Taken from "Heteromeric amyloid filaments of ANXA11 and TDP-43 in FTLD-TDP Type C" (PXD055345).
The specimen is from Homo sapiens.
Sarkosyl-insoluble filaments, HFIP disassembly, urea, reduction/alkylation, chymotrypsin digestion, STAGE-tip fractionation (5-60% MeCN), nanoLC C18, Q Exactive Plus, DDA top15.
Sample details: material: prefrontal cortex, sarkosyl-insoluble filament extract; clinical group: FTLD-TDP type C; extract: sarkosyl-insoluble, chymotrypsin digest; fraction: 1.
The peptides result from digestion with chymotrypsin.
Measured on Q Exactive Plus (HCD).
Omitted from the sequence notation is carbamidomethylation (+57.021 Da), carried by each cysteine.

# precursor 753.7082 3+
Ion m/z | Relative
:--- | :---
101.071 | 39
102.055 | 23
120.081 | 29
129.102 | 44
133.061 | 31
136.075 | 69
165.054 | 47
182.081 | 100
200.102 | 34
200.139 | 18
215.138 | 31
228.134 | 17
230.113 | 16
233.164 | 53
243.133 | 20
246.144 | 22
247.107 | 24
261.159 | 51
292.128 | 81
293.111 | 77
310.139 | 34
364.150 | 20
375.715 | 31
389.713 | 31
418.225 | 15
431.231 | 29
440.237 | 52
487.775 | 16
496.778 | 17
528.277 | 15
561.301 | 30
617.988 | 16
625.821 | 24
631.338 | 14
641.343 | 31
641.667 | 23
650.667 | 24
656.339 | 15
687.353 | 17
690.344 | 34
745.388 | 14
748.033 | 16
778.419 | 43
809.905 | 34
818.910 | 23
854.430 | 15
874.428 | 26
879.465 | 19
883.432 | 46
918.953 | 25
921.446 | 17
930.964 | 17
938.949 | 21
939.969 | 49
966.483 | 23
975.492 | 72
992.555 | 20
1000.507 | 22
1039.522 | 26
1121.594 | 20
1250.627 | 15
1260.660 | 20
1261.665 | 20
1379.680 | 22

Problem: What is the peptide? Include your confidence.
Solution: IEERLHTLEEEKEELAQY, near certain, 99%

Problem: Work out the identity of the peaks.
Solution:
101.071 → imm. Q
102.055 → imm. E
136.075 → imm. Y
182.081 → y1
200.102 → int(AQ)
215.138 → a2
243.133 → b2
292.128 → y2-H2O
293.111 → y2-NH3
310.139 → y2
364.150 → y3-NH3
389.713 → b6++
431.231 → b7-H2O++
440.237 → b7++
487.775 → b8-H2O++
496.778 → b8++
528.277 → b4
561.301 → b9++
625.821 → b10++
690.344 → b11++
745.388 → b12-H2O++
748.033 → prec-NH3+++
778.419 → b6
809.905 → b13-H2O++
818.910 → b13++
874.428 → b14-H2O++
879.465 → b7
883.432 → b14++
930.964 → b15-H2O++
939.969 → b15++
966.483 → b16-H2O++
975.492 → b16++
992.555 → b8
1039.522 → b17++
1121.594 → b9
1250.627 → b10
1379.680 → b11

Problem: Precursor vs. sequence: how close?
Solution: The theoretical m/z is 753.7095, which gives an error of -1.7 ppm.

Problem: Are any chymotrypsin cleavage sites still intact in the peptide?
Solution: Yes, 3; the enzyme did not cut after L5, L8 and L15.

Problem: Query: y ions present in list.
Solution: y1 and y2.